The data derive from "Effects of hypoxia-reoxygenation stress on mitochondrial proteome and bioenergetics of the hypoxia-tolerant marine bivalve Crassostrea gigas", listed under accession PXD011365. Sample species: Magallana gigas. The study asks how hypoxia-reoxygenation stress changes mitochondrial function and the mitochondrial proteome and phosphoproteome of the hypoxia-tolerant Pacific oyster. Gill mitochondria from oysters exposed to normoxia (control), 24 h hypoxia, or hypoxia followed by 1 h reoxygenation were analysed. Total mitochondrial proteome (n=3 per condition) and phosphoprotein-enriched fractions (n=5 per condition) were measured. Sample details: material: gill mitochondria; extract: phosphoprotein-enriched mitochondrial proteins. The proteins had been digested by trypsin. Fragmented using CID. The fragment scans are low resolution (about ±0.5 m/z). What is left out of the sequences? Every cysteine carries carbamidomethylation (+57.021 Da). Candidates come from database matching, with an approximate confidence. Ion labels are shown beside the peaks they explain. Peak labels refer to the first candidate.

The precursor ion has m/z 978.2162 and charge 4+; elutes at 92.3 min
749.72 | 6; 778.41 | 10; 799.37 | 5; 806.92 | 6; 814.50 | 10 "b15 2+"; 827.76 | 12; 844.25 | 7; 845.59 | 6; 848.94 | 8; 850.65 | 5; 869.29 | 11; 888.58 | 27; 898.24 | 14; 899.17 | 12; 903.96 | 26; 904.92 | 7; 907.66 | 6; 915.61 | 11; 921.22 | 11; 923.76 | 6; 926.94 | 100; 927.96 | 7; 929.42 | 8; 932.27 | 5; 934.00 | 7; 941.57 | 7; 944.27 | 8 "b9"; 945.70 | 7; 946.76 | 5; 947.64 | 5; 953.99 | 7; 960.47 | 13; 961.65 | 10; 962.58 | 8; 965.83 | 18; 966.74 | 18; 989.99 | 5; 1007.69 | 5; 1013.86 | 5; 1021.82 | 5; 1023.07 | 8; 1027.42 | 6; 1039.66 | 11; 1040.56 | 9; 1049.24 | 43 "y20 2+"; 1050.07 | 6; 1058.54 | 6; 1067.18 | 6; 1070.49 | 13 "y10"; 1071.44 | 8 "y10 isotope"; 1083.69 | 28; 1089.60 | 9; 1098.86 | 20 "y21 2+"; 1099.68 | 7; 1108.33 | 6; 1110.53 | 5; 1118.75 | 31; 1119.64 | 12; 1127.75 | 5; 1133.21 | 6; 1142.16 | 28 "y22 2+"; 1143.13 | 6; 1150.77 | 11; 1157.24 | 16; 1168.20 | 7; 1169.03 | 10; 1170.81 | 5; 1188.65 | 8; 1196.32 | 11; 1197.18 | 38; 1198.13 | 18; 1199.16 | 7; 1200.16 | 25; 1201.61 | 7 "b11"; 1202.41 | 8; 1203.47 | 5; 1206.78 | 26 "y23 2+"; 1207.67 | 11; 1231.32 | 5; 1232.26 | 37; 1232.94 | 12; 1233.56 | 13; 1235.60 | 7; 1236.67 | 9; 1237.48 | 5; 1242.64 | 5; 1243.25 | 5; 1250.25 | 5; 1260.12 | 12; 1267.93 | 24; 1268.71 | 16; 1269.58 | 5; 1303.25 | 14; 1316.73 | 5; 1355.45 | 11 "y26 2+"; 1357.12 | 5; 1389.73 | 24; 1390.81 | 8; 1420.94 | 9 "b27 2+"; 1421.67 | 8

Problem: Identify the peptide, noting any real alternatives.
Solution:
- NAQESDEVAKEPTVESVDDAAAVVEKQPEEPASDTPK (prob. 99%)

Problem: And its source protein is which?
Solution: 5'-AMP-activated protein kinase subunit beta-1 (A0A8W8HT89), residues 260 to 296; number of other genes with the same peptide: 1.

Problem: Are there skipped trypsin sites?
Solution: After K10 and K26; 2 in total.

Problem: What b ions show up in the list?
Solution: b9, b11, b15 and b27.